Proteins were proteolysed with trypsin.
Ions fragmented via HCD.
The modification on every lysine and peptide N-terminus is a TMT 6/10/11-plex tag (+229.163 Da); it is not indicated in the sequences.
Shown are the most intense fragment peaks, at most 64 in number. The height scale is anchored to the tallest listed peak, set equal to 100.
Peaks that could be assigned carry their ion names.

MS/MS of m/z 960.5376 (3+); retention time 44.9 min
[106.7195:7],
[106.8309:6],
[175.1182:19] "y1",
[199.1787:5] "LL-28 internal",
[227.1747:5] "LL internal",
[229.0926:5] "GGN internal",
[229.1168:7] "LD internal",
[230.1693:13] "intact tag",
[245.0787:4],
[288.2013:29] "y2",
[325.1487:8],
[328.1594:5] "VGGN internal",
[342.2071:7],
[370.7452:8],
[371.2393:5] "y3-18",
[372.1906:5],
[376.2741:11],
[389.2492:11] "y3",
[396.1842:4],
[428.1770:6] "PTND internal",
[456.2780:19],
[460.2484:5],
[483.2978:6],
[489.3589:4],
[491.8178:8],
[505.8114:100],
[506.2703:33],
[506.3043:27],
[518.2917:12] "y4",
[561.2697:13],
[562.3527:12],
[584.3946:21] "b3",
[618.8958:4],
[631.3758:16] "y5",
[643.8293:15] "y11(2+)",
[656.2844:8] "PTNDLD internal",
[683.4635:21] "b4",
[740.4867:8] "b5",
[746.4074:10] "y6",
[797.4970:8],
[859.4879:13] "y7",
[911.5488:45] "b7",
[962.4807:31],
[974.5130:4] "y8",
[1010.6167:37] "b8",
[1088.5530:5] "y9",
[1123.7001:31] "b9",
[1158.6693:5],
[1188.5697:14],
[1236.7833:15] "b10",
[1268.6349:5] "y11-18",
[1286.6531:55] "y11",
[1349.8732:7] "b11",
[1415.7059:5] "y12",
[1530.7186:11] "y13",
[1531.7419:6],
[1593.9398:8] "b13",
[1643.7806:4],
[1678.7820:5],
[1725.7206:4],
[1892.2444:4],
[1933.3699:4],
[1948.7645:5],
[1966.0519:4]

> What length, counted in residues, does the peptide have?
A total of 24 residues.

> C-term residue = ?
R = arginine.

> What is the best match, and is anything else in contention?
LLQVGGNVLLLDEPTNDLDIETLR (prob. 99%)

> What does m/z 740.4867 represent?
It is b5 at m/z 740.4867: the first 5 residues (LLQVG), charge 1+.

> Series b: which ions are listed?
b3, b4, b5, b7, b8, b9, b10, b11 and b13.

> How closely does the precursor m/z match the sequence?
Since the calculated m/z is 960.5358, the error works out to +1.9 ppm.

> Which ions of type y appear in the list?
y1, y2, y3, y4, y5, y6, y7, y8, y9, y11, y12 and y13.